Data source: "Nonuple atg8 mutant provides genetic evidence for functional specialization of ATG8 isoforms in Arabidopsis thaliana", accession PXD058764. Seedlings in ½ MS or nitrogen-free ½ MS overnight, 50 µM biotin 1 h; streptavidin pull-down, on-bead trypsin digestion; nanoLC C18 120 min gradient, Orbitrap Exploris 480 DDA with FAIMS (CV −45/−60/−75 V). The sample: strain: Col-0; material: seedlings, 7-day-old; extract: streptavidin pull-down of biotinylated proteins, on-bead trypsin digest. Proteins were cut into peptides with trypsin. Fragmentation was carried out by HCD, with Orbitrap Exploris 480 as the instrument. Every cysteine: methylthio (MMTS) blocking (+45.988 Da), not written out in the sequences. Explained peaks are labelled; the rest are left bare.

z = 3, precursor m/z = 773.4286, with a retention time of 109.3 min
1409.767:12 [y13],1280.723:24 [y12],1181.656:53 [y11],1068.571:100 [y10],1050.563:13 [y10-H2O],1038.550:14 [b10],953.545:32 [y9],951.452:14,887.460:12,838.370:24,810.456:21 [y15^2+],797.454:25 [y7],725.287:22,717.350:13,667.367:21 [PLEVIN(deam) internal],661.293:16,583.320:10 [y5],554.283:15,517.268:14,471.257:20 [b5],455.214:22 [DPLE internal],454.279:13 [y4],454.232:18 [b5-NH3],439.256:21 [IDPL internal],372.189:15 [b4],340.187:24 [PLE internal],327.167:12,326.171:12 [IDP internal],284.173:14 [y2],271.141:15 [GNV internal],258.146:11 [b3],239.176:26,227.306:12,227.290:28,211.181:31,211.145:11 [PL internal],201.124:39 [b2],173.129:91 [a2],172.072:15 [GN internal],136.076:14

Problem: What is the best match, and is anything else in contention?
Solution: SLGNVIDPLEVIN(deam)GVTLEGLHK
P(correct): 99%
Other contenders: none in contention

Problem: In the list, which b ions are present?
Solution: b2, b3, b4, b5 and b10.

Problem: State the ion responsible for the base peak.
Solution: Peak at m/z 1068.571, assigned y10: the last 10 residues (NGVTLEGLHK), charge 1+.

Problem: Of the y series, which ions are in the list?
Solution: y2, y4, y5, y7, y9, y10, y11, y12, y13 and y15.

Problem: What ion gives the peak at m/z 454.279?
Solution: The annotation at m/z 454.279 is y4, which stands for the last 4 residues (GLHK), charge 1+.